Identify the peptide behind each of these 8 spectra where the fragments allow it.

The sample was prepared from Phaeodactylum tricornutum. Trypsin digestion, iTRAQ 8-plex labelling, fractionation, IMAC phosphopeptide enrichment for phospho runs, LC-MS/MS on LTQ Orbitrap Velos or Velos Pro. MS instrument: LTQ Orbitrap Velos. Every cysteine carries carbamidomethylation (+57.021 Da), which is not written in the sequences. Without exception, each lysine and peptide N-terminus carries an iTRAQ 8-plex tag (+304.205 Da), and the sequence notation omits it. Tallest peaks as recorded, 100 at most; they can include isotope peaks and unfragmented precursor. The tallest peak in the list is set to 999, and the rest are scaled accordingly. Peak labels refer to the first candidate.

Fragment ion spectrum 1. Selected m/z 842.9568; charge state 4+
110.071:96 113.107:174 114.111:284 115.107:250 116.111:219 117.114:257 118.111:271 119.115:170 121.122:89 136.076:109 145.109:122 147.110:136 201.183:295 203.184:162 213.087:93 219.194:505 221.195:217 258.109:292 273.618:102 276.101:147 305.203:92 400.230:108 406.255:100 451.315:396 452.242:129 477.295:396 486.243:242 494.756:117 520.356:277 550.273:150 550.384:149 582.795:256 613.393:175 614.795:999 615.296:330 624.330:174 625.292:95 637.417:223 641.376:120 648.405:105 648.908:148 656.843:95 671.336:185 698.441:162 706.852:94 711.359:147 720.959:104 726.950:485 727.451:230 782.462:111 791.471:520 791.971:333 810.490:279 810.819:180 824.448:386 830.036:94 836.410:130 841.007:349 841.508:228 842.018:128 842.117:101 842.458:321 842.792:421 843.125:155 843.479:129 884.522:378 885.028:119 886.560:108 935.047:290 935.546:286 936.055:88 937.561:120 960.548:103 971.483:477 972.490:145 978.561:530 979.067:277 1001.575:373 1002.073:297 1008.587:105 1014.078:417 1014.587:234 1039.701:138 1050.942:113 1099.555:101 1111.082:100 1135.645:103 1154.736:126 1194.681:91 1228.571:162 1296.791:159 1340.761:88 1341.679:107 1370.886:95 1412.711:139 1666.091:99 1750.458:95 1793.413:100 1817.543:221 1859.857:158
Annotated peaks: 451.315 y1, 550.384 y2, 1039.701 y4, 520.356 y4++, 1154.736 y5, 613.393 y6++, 1296.791 y7, 648.908 y7++, 698.441 y8++, 726.950 y9++, 791.471 y10++, 841.007 y11++, 884.522 y12++, 935.047 y13++, 978.561 y14++, 1014.078 y15++, 452.242 b1, 624.330 b3, 711.359 b4, 824.448 b5, 971.483 b6, 1099.555 b7, 1228.571 b8, 1341.679 b9, 1412.711 b10, 782.462 y10-H2O++, 258.109 int(AAD), 113.107 reporter ion, 114.111 reporter ion, 115.107 reporter ion, 116.111 reporter ion, 117.114 reporter ion, 118.111 reporter ion, 119.115 reporter ion, 121.122 reporter ion, 727.451 y9++ 13C, 791.971 y10++ 13C, 841.508 y11++ 13C, 842.018 y11++ 13C2, 885.028 y12++ 13C, 935.546 y13++ 13C, 936.055 y13++ 13C2, 972.490 b6 13C, 979.067 y14++ 13C, 1014.587 y15++ 13C
ID: M[+15.9949]TASLM[+15.9949]QELASTSVEGVAADGKVK selected as M+1
Confidence: confident
Bonds covered: 21 of 23

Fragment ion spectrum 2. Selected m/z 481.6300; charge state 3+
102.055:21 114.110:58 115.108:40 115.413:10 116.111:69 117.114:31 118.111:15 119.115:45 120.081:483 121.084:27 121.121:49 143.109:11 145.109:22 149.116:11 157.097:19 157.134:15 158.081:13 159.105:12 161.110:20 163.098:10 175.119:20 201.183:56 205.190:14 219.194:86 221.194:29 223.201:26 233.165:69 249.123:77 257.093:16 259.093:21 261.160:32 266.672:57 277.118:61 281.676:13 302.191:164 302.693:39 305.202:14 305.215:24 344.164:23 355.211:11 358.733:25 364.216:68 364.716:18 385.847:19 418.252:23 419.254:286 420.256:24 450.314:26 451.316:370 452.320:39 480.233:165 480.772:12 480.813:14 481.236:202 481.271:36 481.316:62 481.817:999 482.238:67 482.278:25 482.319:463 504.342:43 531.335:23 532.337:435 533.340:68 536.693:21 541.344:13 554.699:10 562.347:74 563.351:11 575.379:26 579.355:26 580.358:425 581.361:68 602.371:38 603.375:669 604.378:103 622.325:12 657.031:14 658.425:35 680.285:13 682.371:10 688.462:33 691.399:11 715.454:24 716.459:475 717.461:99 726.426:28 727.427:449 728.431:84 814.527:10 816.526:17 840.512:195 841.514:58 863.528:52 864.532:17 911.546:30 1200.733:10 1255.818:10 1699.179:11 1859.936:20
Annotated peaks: 451.316 y1, 580.358 y2, 727.427 y3, 364.216 y3++, 840.512 y4, 911.546 y5, 419.254 b1, 532.337 b2, 603.375 b3, 716.459 b4, 863.528 b5, 562.347 y2-H2O, 281.676 y2-H2O++, 355.211 y3-H2O++, 504.342 a2, 575.379 a3, 688.462 a4, 233.165 int(LF-CO), 249.123 int(FE-CO), 261.160 int(LF), 277.118 int(FE), 102.055 imm E, 305.215 tag ion, 114.110 reporter ion, 115.108 reporter ion, 116.111 reporter ion, 117.114 reporter ion, 118.111 reporter ion, 119.115 reporter ion, 121.121 reporter ion, 364.716 y3++ 13C, 420.256 b1 13C, 452.320 y1 13C, 533.340 b2 13C, 563.351 y2-H2O 13C, 581.361 y2 13C, 604.378 b3 13C, 717.461 b4 13C, 728.431 y3 13C, 841.514 y4 13C, 864.532 b5 13C
ID: NIALFEK
Confidence: confident
Bonds covered: 6 of 6

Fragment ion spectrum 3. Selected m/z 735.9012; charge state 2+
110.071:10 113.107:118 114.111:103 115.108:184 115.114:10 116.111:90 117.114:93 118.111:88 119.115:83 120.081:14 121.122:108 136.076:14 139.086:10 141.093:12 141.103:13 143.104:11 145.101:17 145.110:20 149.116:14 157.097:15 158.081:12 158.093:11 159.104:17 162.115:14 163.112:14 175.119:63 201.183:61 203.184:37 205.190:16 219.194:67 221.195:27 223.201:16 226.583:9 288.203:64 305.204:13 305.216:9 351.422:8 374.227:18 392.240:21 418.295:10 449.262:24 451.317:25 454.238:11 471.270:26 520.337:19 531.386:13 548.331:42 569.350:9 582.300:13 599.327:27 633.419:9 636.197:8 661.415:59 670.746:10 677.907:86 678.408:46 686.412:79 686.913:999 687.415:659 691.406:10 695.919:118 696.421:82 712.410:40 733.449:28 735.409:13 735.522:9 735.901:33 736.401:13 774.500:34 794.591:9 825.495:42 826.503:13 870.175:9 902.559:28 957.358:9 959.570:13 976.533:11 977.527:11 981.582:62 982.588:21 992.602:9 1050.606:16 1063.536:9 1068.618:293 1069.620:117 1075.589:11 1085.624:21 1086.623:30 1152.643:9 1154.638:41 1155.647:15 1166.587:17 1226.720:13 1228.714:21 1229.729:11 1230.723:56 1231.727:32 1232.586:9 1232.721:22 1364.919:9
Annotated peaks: 175.119 y1, 288.203 y2, 661.415 y5, 774.500 y6, 902.559 y7, 158.093 y1-NH3, 825.495 b5-H3PO4, 1166.587 b7-NH3, 686.913 prec-H3PO4++, 712.410 int(PQIP[+15.9949]IF), 305.216 tag ion, 113.107 reporter ion, 114.111 reporter ion, 115.108 reporter ion, 115.114 reporter ion, 116.111 reporter ion, 117.114 reporter ion, 118.111 reporter ion, 119.115 reporter ion, 121.122 reporter ion, 687.415 prec-H3PO4++ 13C, 826.503 b5-H3PO4 13C
ID: S[+79.9663]PQIP[+15.9949]IFIR
Confidence: confident
Bonds covered: 5 of 8

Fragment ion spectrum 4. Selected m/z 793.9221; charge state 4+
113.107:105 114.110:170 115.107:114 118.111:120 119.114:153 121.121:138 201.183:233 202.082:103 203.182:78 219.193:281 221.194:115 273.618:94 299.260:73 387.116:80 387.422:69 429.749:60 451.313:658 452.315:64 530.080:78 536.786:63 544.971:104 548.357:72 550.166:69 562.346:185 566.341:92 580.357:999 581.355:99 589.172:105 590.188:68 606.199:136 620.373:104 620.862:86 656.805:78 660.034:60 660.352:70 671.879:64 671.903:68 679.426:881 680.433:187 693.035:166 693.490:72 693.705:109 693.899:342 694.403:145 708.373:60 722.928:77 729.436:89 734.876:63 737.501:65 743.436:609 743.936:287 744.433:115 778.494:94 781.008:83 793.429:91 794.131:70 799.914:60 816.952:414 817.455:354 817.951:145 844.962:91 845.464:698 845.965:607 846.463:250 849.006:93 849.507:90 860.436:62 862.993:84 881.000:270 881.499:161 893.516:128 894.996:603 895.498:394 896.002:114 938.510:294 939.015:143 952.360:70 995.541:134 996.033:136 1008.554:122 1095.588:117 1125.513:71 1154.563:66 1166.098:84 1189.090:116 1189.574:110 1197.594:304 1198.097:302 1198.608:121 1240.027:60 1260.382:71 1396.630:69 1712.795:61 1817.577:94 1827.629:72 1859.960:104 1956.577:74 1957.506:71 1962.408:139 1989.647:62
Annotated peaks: 451.313 y1, 580.357 y2, 679.426 y3, 778.494 y4, 893.516 y5, 1008.554 y6, 1095.588 y7, 737.501 b1, 620.373 b5++, 693.899 b6++, 743.436 b7++, 816.952 b8++, 845.464 b9++, 894.996 b10++, 938.510 b11++, 995.541 b12++, 1197.594 b16++, 562.346 y2-H2O, 1189.090 b16-NH3++, 202.082 int(SN), 113.107 reporter ion, 114.110 reporter ion, 115.107 reporter ion, 118.111 reporter ion, 119.114 reporter ion, 121.121 reporter ion, 452.315 y1 13C, 581.355 y2 13C, 680.433 y3 13C, 694.403 b6++ 13C, 743.936 b7++ 13C, 744.433 b7++ 13C2, 817.455 b8++ 13C, 817.951 b8++ 13C2, 845.965 b9++ 13C, 846.463 b9++ 13C2, 895.498 b10++ 13C, 896.002 b10++ 13C2, 939.015 b11++ 13C, 996.033 b12++ 13C, 1189.574 b16-NH3++ 13C, 1198.097 b16++ 13C, 1198.608 b16++ 13C2
ID: KIQCTFVM[+15.9949]GVSNSSDDVVEK selected as M+1
Confidence: confident
Bonds covered: 16 of 19

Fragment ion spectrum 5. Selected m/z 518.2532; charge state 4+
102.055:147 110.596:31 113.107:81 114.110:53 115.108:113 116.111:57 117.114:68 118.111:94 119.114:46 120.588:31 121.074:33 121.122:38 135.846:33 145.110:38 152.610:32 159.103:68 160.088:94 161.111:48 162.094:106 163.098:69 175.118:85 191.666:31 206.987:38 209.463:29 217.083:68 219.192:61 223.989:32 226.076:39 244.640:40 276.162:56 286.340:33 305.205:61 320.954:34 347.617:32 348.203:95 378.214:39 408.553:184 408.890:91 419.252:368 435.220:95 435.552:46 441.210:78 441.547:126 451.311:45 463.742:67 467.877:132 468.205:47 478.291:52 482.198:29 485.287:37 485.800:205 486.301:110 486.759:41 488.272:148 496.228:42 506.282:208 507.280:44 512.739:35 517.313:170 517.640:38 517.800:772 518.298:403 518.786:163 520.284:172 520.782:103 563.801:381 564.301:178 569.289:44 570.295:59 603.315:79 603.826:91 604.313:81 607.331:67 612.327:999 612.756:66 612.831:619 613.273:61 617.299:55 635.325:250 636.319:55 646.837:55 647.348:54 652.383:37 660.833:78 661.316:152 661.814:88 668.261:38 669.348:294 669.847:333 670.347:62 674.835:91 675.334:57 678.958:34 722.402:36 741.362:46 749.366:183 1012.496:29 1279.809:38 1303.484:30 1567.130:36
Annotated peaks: no ion series assigned
ID: no peptide assigned

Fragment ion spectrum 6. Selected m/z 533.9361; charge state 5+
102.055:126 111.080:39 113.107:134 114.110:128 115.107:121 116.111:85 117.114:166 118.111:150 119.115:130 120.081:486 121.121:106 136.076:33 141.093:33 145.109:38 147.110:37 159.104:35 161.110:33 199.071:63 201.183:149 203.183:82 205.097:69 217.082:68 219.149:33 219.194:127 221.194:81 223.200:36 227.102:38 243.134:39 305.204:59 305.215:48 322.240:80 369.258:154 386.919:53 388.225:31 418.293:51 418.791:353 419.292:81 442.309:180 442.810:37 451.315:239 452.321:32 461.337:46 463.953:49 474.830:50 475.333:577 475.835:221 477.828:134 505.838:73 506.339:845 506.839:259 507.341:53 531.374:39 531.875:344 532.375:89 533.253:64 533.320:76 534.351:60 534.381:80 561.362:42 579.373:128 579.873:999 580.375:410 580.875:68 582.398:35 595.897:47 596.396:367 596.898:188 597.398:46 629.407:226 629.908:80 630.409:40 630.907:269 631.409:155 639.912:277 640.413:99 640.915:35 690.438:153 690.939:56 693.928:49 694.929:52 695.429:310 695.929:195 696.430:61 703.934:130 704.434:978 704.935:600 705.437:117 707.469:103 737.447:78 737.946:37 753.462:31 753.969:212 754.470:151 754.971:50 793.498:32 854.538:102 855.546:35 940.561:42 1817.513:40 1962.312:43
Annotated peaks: 451.315 y1, 442.309 y2++, 477.828 y3++, 506.339 y4++, 579.873 y5++, 386.919 y5+++, 629.407 y6++, 693.928 y7++, 737.447 y8++, 369.258 b1++, 418.791 b2++, 475.333 b3++, 531.875 b4++, 596.396 b5++, 639.912 b6++, 704.434 b7++, 753.969 b8++, 630.907 b6-H2O++, 695.429 b7-H2O++, 199.071 int(ES-H2O), 205.097 int(FG), 217.082 int(ES), 243.134 int(LE), 561.362 int(GAK), 102.055 imm E, 305.215 tag ion, 113.107 reporter ion, 114.110 reporter ion, 115.107 reporter ion, 116.111 reporter ion, 117.114 reporter ion, 118.111 reporter ion, 119.115 reporter ion, 121.121 reporter ion, 419.292 b2++ 13C, 442.810 y2++ 13C, 452.321 y1 13C, 475.835 b3++ 13C, 506.839 y4++ 13C, 507.341 y4++ 13C2, 532.375 b4++ 13C, 580.375 y5++ 13C, 580.875 y5++ 13C2, 596.898 b5++ 13C, 597.398 b5++ 13C2, 629.908 y6++ 13C, 630.409 y6++ 13C2, 631.409 b6-H2O++ 13C, 640.413 b6++ 13C, 640.915 b6++ 13C2, 695.929 b7-H2O++ 13C, 696.430 b7-H2O++ 13C2, 704.935 b7++ 13C, 705.437 b7++ 13C2, 737.946 y8++ 13C, 754.470 b8++ 13C, 754.971 b8++ 13C2
ID: KVLLESEVFGAKK selected as M+1
Confidence: confident
Bonds covered: 12 of 12

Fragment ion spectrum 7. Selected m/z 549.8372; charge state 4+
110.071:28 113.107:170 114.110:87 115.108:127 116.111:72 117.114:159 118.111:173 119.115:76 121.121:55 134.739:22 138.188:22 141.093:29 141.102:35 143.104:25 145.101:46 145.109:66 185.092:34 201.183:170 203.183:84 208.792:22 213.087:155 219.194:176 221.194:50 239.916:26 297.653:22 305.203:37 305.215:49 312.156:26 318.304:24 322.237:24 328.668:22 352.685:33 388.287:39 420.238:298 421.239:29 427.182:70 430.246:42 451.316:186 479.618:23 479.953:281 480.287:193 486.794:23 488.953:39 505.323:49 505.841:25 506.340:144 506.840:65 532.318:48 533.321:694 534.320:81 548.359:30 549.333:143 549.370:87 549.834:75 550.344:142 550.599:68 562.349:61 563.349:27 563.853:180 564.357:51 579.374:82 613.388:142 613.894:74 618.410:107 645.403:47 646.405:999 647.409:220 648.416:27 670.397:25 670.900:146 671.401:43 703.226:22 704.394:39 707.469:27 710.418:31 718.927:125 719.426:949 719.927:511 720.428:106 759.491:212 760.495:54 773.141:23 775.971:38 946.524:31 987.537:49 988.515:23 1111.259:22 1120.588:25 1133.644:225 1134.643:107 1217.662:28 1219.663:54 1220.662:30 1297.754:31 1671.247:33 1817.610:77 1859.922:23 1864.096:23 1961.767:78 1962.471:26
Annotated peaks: 451.316 y1, 579.374 y2, 506.340 y3++, 563.853 y4++, 613.388 y5++, 670.900 y6++, 719.426 y7++, 479.953 y7+++, 775.971 y8++, 420.238 b1, 533.321 b2, 646.405 b3, 759.491 b4, 562.349 y2-NH3, 710.418 y7-H2O++, 505.323 a2, 618.410 a3, 549.834 prec++++, 185.092 int(PD-CO), 213.087 int(PD), 312.156 int(PDV), 427.182 int(PDVD), 647.409 int(VDK), 987.537 int(PDVDKQ), 305.215 tag ion, 113.107 reporter ion, 114.110 reporter ion, 115.108 reporter ion, 116.111 reporter ion, 117.114 reporter ion, 118.111 reporter ion, 119.115 reporter ion, 121.121 reporter ion, 421.239 b1 13C, 480.287 y7+++ 13C, 506.840 y3++ 13C, 534.320 b2 13C, 563.349 y2-NH3 13C, 564.357 y4++ 13C, 613.894 y5++ 13C, 648.416 int(VDK) 13C, 671.401 y6++ 13C, 719.927 y7++ 13C, 720.428 y7++ 13C2, 760.495 b4 13C
ID: DLLLPDVDKQK
Confidence: confident
Bonds covered: 10 of 10

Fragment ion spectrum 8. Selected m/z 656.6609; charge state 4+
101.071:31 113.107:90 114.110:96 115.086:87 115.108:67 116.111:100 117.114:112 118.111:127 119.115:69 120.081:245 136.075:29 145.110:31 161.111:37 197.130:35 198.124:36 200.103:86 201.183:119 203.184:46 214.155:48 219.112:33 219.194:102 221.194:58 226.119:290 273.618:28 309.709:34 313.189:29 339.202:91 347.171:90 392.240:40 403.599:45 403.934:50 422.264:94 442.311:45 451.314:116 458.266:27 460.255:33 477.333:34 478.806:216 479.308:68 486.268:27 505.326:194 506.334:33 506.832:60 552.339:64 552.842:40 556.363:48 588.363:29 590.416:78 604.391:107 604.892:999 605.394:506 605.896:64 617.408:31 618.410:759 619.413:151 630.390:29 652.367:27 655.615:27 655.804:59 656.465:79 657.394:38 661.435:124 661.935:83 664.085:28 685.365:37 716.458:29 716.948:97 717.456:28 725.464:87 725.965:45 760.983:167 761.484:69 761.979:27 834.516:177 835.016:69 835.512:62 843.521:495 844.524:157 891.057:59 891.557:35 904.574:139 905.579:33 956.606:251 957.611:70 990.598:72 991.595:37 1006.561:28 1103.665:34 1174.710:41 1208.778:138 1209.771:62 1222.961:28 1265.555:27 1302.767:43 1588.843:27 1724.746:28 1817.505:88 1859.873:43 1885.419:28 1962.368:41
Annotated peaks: 451.314 y1, 442.311 y2++, 506.832 y3++, 556.363 y4++, 1208.778 y5, 604.892 y5++, 403.599 y5+++, 661.435 y6++, 725.464 y7++, 760.983 y8++, 834.516 y9++, 891.057 y10++, 392.240 b1, 505.326 b2, 618.410 b3, 843.521 b5, 956.606 b6, 1103.665 b7, 1174.710 b8, 1302.767 b9, 716.458 y7-H2O++, 716.948 y7-NH3++, 477.333 a2, 590.416 a3, 197.130 int(PV), 198.124 int(PQ-CO), 200.103 int(AQ), 219.112 int(FA), 226.119 int(PQ), 313.189 int(AQL), 339.202 int(LPQ), 347.171 int(FAQ), 460.255 int(QIFA), 486.268 int(PQIF), 685.365 int(PQIFAQ), 101.071 imm Q, 113.107 reporter ion, 114.110 reporter ion, 115.108 reporter ion, 116.111 reporter ion, 117.114 reporter ion, 118.111 reporter ion, 119.115 reporter ion, 403.934 y5+++ 13C, 506.334 b2 13C, 605.394 y5++ 13C, 605.896 y5++ 13C2, 619.413 b3 13C, 661.935 y6++ 13C, 717.456 y7-NH3++ 13C, 725.965 y7++ 13C, 761.484 y8++ 13C, 761.979 y8++ 13C2, 835.016 y9++ 13C, 835.512 y9++ 13C2, 844.524 b5 13C, 891.557 y10++ 13C, 957.611 b6 13C, 1209.771 y5 13C
ID: SLLPQIFAQLPVEKK
Confidence: confident
Bonds covered: 13 of 14